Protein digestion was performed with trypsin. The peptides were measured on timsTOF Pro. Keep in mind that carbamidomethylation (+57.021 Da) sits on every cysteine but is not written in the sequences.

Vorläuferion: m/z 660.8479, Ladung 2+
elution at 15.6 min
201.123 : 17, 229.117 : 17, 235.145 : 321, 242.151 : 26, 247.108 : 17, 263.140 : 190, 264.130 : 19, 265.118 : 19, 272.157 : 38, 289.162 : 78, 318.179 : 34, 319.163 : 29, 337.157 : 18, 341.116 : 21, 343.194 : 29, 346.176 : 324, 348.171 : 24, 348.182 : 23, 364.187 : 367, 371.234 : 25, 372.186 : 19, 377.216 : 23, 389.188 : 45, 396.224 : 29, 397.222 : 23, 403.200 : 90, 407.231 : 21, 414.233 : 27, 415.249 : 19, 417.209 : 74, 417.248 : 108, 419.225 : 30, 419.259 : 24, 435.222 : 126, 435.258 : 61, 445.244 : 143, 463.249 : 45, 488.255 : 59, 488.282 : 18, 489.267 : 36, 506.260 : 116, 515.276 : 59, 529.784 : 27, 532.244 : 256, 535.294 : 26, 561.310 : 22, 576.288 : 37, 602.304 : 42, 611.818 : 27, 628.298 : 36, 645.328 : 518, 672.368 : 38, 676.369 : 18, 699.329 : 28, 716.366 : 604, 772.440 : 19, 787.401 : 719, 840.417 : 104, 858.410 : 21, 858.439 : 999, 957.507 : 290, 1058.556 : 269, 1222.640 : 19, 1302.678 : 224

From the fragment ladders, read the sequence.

Neutral precursor mass: 1319.681 Da, from m/z 660.8479 at charge 2+.

y ladder, starting at 19.018 for water plus a proton, read from the C-terminus:
y2 289.162: +270.144 = a mass that would fit N + R
y3 403.200: +114.038 = N
y4 532.244: +129.044 = E
y5 645.328: +113.084 = L/I
y6 716.366: +71.038 = A
y7 787.401: +71.035 = A
y8 858.439: +71.038 = A
y9 957.507: +99.068 = V
y10 1058.556: +101.049 = T
What is left from the last y ion to MH+: 262.13 = a mass that would fit V + Y

b series (read from the N-terminus; start 1.007, a proton):
b2 263.140: +262.133 = a mass that would fit V + Y
b3 364.187: +101.047 = T
b4 463.249: +99.062 = V
b? 676.369: +213.120 = a mass that would fit G + R, or N + V

Putting the steps together: (262.133 Da)TVAAALEN(270.144 Da). This is not a full sequence. Each L may be isoleucine.

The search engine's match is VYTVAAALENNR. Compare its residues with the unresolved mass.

VY weighs 262.132, for the gap of 262.133.
NR weighs 270.144, for the gap of 270.144.
Whole peptide: calculated 1319.683 Da, measured 1319.681.

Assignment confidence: confident, 99%
Annotated peaks: [(858.439, "y8"), (787.401, "y7"), (716.366, "y6"), (645.328, "y5"), (364.187, "b3"), (346.176, "b3-H2O"), (235.145, "a2"), (957.507, "y9"), (1058.556, "y10"), (532.244, "y4"), (263.140, "b2"), (445.244, "b4-H2O"), (435.222, "internal YTVA"), (840.417, "y8-H2O"), (403.200, "y3"), (289.162, "y2"), (435.258, "a4"), (463.249, "b4"), (602.304, "y11-H2O^2"), (272.157, "internal TVA"), (628.298, "y5-NH3"), (343.194, "internal TVAA"), (699.329, "y6-NH3"), (529.784, "y10^2"), (242.151, "internal VAA"), (265.118, "internal YT"), (676.369, "b7"), (201.123, "internal TV"), (247.108, "internal YT-H2O")]